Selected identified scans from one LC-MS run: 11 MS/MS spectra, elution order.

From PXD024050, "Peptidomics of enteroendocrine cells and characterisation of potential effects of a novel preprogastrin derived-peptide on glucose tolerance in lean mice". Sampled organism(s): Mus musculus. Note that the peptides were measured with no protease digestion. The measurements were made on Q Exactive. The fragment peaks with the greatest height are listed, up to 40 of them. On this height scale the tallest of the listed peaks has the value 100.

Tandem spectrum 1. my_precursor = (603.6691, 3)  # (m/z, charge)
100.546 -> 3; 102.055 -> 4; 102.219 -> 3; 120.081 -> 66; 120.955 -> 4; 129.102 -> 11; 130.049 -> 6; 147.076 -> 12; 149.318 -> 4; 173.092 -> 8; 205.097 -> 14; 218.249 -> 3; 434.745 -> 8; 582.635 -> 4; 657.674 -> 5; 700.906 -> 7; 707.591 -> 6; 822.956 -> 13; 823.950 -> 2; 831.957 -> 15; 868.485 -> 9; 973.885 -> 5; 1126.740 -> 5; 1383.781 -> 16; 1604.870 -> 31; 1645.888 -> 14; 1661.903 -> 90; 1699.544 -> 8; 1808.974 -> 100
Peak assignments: [(120.08, "Imm-F"), (130.05, "y1-NH3"), (147.08, "y1"), (205.10, "b2"), (700.91, "y13++"), (822.96, "b16-H2O++"), (831.96, "b16++"), (1383.78, "y13-NH3"), (1604.87, "y15"), (1645.89, "b16-NH3"), (1661.90, "y16"), (1808.97, "precursor")]
Likeliest peptide: FGGFTGARKSARKLANQ, probability 90%

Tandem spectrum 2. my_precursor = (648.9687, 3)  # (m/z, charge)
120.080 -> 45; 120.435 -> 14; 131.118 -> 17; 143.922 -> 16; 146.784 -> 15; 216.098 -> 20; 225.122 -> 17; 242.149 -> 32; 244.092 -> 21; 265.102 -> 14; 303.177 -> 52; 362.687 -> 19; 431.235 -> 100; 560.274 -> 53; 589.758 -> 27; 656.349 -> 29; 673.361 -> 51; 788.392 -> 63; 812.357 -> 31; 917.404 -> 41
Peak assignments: [(216.10, "internal TN"), (225.12, "b2-NH3"), (242.15, "b2"), (244.09, "internal QD"), (303.18, "y2"), (431.24, "y3"), (560.27, "y4"), (673.36, "y5"), (788.39, "y6")]
Likeliest peptide: LQDASSGPGTNEDLEQRQ, probability 90%

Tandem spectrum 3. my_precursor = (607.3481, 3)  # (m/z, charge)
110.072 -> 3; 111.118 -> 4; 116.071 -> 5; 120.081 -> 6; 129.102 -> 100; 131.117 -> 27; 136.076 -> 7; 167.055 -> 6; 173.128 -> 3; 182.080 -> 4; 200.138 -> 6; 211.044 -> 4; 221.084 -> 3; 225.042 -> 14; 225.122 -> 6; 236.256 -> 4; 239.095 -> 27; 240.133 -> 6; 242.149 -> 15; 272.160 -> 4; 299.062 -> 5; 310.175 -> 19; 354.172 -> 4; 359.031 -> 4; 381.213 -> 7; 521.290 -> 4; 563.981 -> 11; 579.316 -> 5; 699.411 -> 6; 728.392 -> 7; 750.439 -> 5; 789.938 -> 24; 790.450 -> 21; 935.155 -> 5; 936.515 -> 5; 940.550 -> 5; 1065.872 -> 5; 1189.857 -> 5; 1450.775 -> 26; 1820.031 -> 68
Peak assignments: [(136.08, "Imm-Y"), (182.08, "y1"), (225.12, "b2-NH3"), (242.15, "b2"), (272.16, "internal SLA"), (310.18, "y2"), (381.21, "y3"), (789.94, "y15++"), (936.52, "y8"), (1450.78, "y14"), (1820.03, "precursor")]
Likeliest peptide: LQKSLAAATGKQELAKY, probability 90%

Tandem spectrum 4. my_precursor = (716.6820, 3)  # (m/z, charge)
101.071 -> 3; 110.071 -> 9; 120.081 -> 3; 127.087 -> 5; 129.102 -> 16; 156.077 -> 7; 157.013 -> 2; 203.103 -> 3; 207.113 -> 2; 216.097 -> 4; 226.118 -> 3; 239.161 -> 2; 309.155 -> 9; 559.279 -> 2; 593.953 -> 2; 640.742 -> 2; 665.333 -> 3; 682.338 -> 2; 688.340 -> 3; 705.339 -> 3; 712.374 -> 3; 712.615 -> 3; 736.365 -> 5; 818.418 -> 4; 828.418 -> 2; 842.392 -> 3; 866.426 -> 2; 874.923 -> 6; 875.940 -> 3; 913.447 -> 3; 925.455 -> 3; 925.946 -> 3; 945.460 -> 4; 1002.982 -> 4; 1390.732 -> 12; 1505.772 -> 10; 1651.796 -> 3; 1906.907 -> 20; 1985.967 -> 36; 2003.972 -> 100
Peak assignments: [(101.07, "Imm-Q"), (120.08, "Imm-F"), (216.10, "y3-H2O"), (866.43, "y15-NH3++"), (874.92, "y15++"), (925.46, "y16++"), (945.46, "y17-NH3++"), (1390.73, "y12"), (1505.77, "y13"), (1906.91, "y17"), (1985.97, "y18-H2O"), (2003.97, "y18")]
Likeliest peptide: SGPGTNEDLEQRQFNKLGSA, probability 90%

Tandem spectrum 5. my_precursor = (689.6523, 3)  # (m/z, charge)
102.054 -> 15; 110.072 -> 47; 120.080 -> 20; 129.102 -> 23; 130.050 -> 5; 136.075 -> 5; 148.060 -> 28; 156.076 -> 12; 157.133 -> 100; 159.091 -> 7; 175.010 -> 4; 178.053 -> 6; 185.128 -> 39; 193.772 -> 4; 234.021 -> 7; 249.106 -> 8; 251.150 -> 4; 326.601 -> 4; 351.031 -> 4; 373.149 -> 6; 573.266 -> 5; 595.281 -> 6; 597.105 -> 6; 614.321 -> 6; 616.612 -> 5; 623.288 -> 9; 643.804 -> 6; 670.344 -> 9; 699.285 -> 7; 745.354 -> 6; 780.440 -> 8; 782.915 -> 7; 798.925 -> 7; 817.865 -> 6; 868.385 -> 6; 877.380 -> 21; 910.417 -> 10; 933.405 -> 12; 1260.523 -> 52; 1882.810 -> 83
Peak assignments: [(102.05, "Imm-E"), (110.07, "Imm-H"), (130.05, "y1-H2O"), (148.06, "y1"), (157.13, "a2"), (159.09, "Imm-W"), (185.13, "b2"), (249.11, "y2"), (251.15, "internal LH"), (373.15, "internal EGW"), (643.80, "b11-H2O++"), (670.34, "b6"), (699.29, "y12++"), (745.35, "b13++"), (868.39, "y15-H2O++"), (877.38, "y15++"), (933.41, "y16-NH3++"), (1260.52, "y11"), (1882.81, "y16")]
Likeliest peptide: ALEGWLHPEDRGQAEETE, probability 90%

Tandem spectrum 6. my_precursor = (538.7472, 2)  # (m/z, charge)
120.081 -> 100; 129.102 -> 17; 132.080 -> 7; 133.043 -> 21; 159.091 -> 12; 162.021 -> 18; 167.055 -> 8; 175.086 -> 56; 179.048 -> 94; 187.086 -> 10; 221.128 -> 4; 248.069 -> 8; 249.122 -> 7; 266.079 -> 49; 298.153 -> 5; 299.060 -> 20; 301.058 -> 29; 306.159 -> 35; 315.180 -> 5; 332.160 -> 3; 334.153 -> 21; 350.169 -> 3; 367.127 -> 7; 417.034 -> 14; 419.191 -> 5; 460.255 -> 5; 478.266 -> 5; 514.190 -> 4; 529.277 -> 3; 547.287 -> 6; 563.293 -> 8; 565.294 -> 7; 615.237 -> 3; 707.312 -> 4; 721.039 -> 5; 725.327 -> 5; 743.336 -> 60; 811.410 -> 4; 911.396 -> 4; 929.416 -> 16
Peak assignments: [(120.08, "Imm-F"), (133.04, "Imm-C(cam)"), (159.09, "Imm-W"), (179.05, "y1"), (221.13, "internal TF-CO"), (248.07, "y2-H2O"), (249.12, "internal TF"), (266.08, "y2"), (306.16, "a2"), (315.18, "internal WK"), (332.16, "internal TFT-H2O"), (334.15, "b2"), (350.17, "internal TFT"), (367.13, "y3"), (478.27, "internal KTFT"), (514.19, "y4"), (563.29, "b4"), (615.24, "y5"), (725.33, "y6-H2O"), (743.34, "y6"), (811.41, "b6"), (911.40, "y7-H2O"), (929.42, "y7")]
Likeliest peptide: FWKTFTSC[Carbamidomethyl], probability 99%

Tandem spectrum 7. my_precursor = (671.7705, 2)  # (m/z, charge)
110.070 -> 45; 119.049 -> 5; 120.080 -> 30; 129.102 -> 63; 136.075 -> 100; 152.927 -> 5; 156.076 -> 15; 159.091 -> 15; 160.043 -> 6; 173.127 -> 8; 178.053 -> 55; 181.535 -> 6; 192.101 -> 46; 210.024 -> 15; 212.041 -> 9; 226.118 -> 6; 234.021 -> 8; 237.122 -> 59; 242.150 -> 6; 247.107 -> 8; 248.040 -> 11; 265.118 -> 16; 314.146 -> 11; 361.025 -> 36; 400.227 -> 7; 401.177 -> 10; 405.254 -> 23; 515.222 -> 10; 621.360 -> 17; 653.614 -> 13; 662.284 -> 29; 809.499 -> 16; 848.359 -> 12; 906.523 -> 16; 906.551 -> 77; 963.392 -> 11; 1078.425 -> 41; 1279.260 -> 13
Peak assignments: [(110.07, "Imm-H"), (120.08, "Imm-F"), (136.08, "Imm-Y"), (159.09, "Imm-W"), (237.12, "a2"), (247.11, "b2-H2O"), (265.12, "b2"), (314.15, "y3"), (401.18, "y4"), (515.22, "y5"), (662.28, "y6"), (848.36, "y7"), (963.39, "y8"), (1078.43, "y9")]
Likeliest peptide: YTDDWFNSHGT, probability 99%

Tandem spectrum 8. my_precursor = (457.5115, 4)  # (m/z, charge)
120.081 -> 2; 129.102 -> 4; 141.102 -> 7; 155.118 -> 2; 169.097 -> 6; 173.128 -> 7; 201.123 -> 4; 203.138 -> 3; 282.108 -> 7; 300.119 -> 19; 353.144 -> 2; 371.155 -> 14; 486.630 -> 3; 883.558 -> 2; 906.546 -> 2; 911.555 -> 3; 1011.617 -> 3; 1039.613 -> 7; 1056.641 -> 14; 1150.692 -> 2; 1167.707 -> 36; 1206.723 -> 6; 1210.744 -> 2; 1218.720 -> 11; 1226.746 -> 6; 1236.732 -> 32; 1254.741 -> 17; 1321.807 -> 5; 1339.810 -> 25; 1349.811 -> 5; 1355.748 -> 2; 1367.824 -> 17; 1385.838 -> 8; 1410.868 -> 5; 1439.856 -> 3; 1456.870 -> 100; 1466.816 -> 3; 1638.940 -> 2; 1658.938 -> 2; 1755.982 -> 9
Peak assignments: [(120.08, "Imm-F"), (141.10, "a2"), (169.10, "b2"), (201.12, "y4-NH3++"), (203.14, "y2"), (282.11, "internal PSD-H2O"), (300.12, "internal PSD"), (353.14, "b4-H2O"), (371.16, "b4"), (1439.86, "y12-NH3"), (1456.87, "y12"), (1658.94, "y14"), (1755.98, "y15")]
Likeliest peptide: APSDPRLRQFLQKSLA, probability 90%

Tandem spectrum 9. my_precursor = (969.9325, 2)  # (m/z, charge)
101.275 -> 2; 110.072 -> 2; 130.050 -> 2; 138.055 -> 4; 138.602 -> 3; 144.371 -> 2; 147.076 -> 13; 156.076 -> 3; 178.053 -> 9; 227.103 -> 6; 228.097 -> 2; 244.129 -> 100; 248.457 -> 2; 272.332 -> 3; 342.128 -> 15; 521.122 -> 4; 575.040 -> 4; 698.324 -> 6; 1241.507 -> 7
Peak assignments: [(130.05, "y1-NH3"), (147.08, "y1"), (227.10, "b2"), (244.13, "y2"), (342.13, "internal PED"), (698.32, "y6"), (1241.51, "b11")]
Likeliest peptide: EPNQTENDALEPEDLPQ, probability 90%

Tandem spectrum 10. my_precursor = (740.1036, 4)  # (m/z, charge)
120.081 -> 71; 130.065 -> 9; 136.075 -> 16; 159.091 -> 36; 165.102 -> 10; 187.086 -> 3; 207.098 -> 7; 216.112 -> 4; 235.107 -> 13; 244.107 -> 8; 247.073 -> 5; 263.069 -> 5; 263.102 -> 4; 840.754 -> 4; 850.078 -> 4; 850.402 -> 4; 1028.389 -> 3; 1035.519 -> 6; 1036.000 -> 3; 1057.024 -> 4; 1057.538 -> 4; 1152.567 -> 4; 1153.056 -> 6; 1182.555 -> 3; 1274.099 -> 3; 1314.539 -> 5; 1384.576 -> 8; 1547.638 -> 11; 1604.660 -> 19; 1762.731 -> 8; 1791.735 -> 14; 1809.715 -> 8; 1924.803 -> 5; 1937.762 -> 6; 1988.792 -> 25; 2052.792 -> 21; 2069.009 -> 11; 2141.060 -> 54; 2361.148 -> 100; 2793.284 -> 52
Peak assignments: [(120.08, "Imm-F"), (136.08, "Imm-Y"), (159.09, "Imm-W"), (165.10, "y1"), (216.11, "internal GW-CO"), (235.11, "internal AY"), (244.11, "internal GW"), (247.07, "internal MD"), (1035.52, "b17++"), (1152.57, "b19++"), (1274.10, "b21++"), (2141.06, "b18"), (2361.15, "b20"), (2793.28, "b23")]
Likeliest peptide: IADLSKKQRPRMEEEEEAYGWMDF-[Amidated], probability 90%

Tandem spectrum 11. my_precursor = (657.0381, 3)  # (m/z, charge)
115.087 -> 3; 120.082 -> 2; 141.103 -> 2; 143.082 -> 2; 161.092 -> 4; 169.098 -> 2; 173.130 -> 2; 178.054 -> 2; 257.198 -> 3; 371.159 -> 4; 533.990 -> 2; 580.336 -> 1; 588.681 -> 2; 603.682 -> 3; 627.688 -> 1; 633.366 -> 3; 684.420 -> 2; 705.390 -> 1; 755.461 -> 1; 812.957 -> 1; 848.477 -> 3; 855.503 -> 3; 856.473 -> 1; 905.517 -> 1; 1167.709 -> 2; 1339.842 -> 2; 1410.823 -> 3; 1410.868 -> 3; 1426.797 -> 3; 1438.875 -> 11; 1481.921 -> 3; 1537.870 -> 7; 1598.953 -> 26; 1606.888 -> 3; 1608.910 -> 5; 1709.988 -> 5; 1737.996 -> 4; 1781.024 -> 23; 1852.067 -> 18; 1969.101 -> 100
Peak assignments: [(120.08, "Imm-F"), (141.10, "a2"), (143.08, "y2-H2O"), (161.09, "y2"), (169.10, "b2"), (371.16, "b4"), (633.37, "y17+++"), (705.39, "b12++"), (812.96, "b14++"), (1537.87, "b13"), (1598.95, "y14"), (1606.89, "b14-H2O"), (1709.99, "a15"), (1738.00, "b15"), (1969.10, "precursor")]
Likeliest peptide: APSDPRLRQFLQKSLAAA, probability 90%